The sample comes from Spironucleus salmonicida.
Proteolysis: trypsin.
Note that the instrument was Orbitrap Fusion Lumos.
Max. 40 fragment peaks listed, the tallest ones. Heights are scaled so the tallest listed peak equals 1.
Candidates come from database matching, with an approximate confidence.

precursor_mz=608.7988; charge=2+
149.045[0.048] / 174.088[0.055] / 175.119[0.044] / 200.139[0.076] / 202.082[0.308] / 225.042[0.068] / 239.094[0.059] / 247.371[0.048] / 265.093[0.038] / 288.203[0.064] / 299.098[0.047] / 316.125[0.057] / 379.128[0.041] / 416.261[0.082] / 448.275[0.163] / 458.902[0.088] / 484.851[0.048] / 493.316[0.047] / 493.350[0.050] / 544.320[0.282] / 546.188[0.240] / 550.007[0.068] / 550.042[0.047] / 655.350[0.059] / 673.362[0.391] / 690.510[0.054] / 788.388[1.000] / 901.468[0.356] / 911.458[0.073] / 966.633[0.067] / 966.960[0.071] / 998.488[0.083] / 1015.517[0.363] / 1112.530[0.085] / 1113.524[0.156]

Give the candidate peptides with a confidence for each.
NSNIDEQQLR, probability 99%

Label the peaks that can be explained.
  788.388 y6+
  673.362 y5+
  1015.517 y8+
  901.468 y7+
  202.082 b2+
  544.320 y4+
  998.488 y8-NH3+
  416.261 y3+
  288.203 y2+
  655.350 y5-H2O+
  316.125 b3+
  174.088 a2+
  299.098 b3-NH3+
  175.119 y1+

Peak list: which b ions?
b2 and b3.